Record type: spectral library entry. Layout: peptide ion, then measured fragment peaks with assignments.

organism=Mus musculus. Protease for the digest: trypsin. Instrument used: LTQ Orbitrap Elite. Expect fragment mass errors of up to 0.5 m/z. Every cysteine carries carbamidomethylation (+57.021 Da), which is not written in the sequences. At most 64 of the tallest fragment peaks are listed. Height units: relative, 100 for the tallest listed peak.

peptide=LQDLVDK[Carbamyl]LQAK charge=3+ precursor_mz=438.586
  218.13|20 = y2
  242.14|15 = b2
  274.15|16
  285.15|30 = b5++
  307.55|15
  315.71|26 = y5++
  325.22|15
  328.26|13 = y3-H2O
  339.17|14 = b3-H2O
  341.23|13
  342.54|17
  346.23|39 = y3
  357.17|14 = b3
  364.74|43
  373.20|82 = y6++
  387.20|16
  395.33|19
  396.48|16
  410.27|46
  411.44|15
  412.42|19
  416.36|14
  417.29|44
  418.28|51
  420.18|92
  421.20|70
  422.70|13 = y7++
  423.46|34
  424.32|80
  425.19|16
  426.17|26
  427.20|100
  428.29|46
  429.39|67
  431.37|34
  446.34|31
  453.00|18
  459.40|67 = y4
  467.28|13
  470.30|78 = b4
  484.85|16 = b8++
  488.38|14
  502.31|15
  521.90|63
  536.69|49 = y9++
  540.82|16
  545.51|38
  546.94|25
  548.91|22 = b9++
  554.51|28
  569.38|49 = b5
  583.16|15
  584.40|23 = b10++
  592.00|45
  601.33|56
  602.45|19
  640.17|26
  649.11|29
  659.84|27
  684.41|17 = b6
  701.61|16
  728.47|29
  745.50|30 = y6
  761.50|15
Certainty: 90%